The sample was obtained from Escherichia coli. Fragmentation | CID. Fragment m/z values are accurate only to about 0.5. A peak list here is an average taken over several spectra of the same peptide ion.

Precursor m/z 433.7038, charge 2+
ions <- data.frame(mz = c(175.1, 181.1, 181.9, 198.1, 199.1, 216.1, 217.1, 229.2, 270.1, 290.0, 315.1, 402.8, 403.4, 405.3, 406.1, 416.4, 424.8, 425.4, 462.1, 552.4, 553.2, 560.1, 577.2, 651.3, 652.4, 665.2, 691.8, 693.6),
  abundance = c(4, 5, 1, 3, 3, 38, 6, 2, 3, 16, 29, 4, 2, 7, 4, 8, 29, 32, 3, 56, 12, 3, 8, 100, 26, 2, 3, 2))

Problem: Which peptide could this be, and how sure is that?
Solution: SQVFDDR (confident)

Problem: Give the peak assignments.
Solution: 175.1 -> y1 +R; 290.0 -> y2 +D; 405.3 -> y3 +D; 552.4 -> y4 +F; 651.3 -> y5 +V; 216.1 -> b2 +SQ; 315.1 -> b3 +V; 462.1 -> b4 +F; 577.2 -> b5 +D; 198.1 -> b2-H2O; 560.1 -> b5-NH3; 424.8 -> precursor-H2O(2+); 652.4 -> y5 13C

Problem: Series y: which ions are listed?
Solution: y1, y2, y3, y4 and y5.

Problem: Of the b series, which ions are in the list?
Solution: b2, b3, b4 and b5.